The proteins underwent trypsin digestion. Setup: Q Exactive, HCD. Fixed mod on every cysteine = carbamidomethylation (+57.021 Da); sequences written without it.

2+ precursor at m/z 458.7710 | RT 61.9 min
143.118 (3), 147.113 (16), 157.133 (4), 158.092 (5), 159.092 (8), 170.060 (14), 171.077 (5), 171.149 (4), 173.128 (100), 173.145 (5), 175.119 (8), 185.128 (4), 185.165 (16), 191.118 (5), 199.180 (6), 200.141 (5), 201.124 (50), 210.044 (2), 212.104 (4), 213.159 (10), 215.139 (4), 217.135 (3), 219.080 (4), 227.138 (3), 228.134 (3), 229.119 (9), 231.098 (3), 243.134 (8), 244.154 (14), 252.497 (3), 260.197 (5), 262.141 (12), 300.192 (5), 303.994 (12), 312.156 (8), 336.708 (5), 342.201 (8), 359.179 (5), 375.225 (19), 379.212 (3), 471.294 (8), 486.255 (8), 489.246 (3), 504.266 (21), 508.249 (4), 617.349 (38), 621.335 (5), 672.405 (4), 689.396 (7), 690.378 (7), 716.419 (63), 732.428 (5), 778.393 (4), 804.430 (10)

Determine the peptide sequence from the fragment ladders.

The neutral mass calculated from the precursor m/z 458.7710 and charge 2+ is 915.527 Da.

y fragments, read from the C-terminus, starting with one water and one proton (19.018):
y1 147.113: +128.095 = K
y2 262.141: +115.028 = D
y3 375.225: +113.084 = L/I
y4 504.266: +129.041 = E
y5 617.349: +113.083 = L/I
y6 716.419: +99.070 = V
End of the y ladder to MH+: 200.12 = possibly L/I + S, or T + V

The b series goes from the N-terminus, and its starting value is a proton (1.007):
b2 201.124: +200.117 = possibly L/I + S, or T + V
b3 300.192: +99.068 = V

These steps get as far as [200.117 Da]VLELDK, leaving the gaps open. Leu and Ile weigh the same, so both are written L.

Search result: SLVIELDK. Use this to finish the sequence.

200.117 = SL (calculated 200.116)
Whole peptide: calculated 915.528 Da, measured 915.527.

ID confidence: near certain
Fragment ions: 147.113 [y1], 262.141 [y2], 375.225 [y3], 504.266 [y4], 617.349 [y5], 716.419 [y6], 201.124 [b2], 300.192 [b3], 486.255 [y4-H2O], 173.128 [a2], 185.165 [int. LV-CO], 213.159 [int. LV], 215.139 [int. IE-CO], 229.119 [int. LD], 243.134 [int. IE], 342.201 [int. VIE]